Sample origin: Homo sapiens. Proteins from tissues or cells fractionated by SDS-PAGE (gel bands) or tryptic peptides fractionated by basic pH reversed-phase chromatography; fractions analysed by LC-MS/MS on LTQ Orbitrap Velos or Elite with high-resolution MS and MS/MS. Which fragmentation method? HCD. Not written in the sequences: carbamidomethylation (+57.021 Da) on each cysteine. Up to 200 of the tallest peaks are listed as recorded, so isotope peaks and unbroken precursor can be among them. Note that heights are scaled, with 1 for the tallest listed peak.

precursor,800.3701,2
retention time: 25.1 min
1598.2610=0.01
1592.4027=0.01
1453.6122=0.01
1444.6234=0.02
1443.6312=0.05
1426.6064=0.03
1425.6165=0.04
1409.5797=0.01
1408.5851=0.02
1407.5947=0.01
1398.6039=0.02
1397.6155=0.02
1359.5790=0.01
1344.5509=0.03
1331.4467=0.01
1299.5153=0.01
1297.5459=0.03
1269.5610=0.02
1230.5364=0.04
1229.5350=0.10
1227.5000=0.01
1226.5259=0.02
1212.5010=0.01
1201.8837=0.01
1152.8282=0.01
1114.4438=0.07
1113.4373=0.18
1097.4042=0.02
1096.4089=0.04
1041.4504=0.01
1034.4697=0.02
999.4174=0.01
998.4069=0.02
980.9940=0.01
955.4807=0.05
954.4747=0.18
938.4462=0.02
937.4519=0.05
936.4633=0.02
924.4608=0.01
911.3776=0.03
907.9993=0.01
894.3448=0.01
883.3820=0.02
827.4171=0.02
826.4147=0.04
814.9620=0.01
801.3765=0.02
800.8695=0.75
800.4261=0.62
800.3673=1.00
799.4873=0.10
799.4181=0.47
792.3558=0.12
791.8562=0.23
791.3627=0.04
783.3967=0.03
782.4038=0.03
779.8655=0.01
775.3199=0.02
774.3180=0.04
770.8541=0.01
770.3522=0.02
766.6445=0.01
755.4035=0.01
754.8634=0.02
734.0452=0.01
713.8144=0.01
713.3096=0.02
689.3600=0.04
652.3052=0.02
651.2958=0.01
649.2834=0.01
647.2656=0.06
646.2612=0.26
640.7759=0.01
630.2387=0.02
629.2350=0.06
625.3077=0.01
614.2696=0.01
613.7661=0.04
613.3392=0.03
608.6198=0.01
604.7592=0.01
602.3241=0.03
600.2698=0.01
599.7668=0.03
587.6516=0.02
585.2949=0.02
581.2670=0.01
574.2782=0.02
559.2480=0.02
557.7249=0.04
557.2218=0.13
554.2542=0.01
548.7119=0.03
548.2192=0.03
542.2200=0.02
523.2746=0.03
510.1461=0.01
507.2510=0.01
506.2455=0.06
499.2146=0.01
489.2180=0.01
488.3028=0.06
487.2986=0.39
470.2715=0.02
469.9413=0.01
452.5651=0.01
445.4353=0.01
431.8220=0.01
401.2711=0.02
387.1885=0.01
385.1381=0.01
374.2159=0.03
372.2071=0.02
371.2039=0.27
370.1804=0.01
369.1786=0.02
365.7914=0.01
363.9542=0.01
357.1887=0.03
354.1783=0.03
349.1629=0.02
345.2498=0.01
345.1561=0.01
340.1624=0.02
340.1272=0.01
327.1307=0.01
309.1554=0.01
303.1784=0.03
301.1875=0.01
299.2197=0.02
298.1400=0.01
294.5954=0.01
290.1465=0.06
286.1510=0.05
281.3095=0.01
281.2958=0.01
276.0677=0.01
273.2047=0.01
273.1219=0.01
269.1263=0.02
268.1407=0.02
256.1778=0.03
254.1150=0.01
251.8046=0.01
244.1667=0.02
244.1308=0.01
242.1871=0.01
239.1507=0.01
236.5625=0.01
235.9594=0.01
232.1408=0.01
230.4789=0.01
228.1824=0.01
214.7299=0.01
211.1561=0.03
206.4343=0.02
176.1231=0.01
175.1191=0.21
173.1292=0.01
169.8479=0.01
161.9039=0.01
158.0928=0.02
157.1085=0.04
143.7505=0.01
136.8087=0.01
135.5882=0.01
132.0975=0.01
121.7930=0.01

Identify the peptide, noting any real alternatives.
  RVDCDQHSDIAQR (0.99)

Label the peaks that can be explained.
y1-H2O (157.1085), y1-NH3 (158.0928), y1 (175.1191), y1 13C (176.1231), a2 (228.1824), b2-NH3 (239.1507), b2 (256.1778), y2-NH3 (286.1510), y2 (303.1784), internal-HSD (340.1272), b3-NH3 (354.1783), y3-NH3 (357.1887), b3 (371.2039), b3 13C (372.2071), y3 (374.2159), internal-SDIA (387.1885), y4-NH3 (470.2715), y4 (487.2986), y4 13C (488.3028), b9-H2O^2+ (548.2192), b9-NH3^2+ (548.7119), b9^2+ (557.2218), b9^2+ 13C (557.7249), y5-NH3 (585.2949), y5 (602.3241), b10-H2O^2+ (604.7592), b10^2+ (613.7661), b10^2+ 13C (614.2696), b5-NH3 (629.2350), b5-NH3 13C (630.2387), b11-NH3^2+ (640.7759), b5 (646.2612), b5 13C (647.2656), b11^2+ (649.2834), y6 (689.3600), b12^2+ (713.3096), b12^2+ 13C (713.8144), b6 (774.3180), b6 13C (775.3199), precursor-H2O^2+ (791.3627), precursor-NH3^2+ (791.8562), precursor-NH3^2+ 13C (792.3558), precursor^2+ (800.3673), precursor^2+ 13C (800.8695), precursor^2+ 13C2 (801.3765), y7 (826.4147), y7 13C (827.4171), a7 (883.3820), b7-NH3 (894.3448), b7 (911.3776), y8-H2O (936.4633), y8-NH3 (937.4519), y8 (954.4747), y8 13C (955.4807), b8 (998.4069), b8 13C (999.4174), b9-NH3 (1096.4089), b9-NH3 13C (1097.4042), b9 (1113.4373), b9 13C (1114.4438), y10-NH3 (1212.5010), b10 (1226.5259), y10 (1229.5350), y10 13C (1230.5364), a11 (1269.5610), b11 (1297.5459), y11 (1344.5509), a12 (1397.6155), b12-H2O (1407.5947), b12-NH3 (1408.5851), b12-NH3 13C (1409.5797), b12 (1425.6165), y12 (1443.6312), y12 13C (1444.6234)

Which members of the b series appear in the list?
b2, b3, b5, b6, b7, b8, b9, b10, b11 and b12.

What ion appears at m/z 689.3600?
m/z: 689.3600 | Ion: y6 | Description: the last 6 residues (SDIAQR), charge 1+